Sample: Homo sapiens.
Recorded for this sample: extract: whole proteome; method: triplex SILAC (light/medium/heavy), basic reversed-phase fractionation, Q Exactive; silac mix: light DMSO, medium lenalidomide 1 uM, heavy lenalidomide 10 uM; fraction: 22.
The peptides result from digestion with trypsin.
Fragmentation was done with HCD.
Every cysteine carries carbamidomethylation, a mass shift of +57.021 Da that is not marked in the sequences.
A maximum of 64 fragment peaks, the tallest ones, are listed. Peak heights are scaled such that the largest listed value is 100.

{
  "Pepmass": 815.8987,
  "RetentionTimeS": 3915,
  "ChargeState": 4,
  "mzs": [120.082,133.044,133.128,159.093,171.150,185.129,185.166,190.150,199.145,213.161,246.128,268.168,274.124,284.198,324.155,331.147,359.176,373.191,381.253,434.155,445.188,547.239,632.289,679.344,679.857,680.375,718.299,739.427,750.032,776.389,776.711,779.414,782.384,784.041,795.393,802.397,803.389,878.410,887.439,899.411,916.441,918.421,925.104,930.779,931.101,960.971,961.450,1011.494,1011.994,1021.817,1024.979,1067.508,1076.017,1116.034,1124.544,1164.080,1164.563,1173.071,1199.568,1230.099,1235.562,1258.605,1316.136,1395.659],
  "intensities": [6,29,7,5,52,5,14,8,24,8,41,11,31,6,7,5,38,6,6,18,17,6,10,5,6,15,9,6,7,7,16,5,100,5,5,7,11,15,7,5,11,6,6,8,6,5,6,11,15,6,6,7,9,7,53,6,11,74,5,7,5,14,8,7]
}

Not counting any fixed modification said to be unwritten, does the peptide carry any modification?
No reportable modification.

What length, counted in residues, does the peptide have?
Its length is 26 residues.

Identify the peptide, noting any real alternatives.
1) VVCICLGNPPETFTWEYRDKDKNYQK | 0.99

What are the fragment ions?
y5 = 680.375, y10++ = 679.344, y13++ = 887.439, y14++ = 960.971, y15++ = 1011.494, y16++ = 1076.017, y17++ = 1124.544, y17+++ = 750.032, y18++ = 1173.071, y18+++ = 782.384, y19++ = 1230.099, y20++ = 1258.605, b2 = 199.145, b3 = 359.176, b5 = 632.289, b7 = 802.397, b8 = 916.441, y16-NH3++ = 1067.508, y17-NH3++ = 1116.034, y18-NH3++ = 1164.563, b8-NH3 = 899.411, a2 = 171.150, int. CI-CO = 246.128, int. CI = 274.124, int. PPE = 324.155, int. CLG = 331.147, int. VCI = 373.191, int. CIC = 434.155, int. CLGN = 445.188, int. CICL = 547.239, Imm-F = 120.082, Imm-C(cam) = 133.044, Imm-W = 159.093, y15++ 13C = 1011.994

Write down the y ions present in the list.
y5, y10, y13, y14, y15, y16, y17, y18, y19 and y20.

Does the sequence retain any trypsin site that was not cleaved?
The enzyme failed to cut after R18, K20 and K22, giving a count of 3.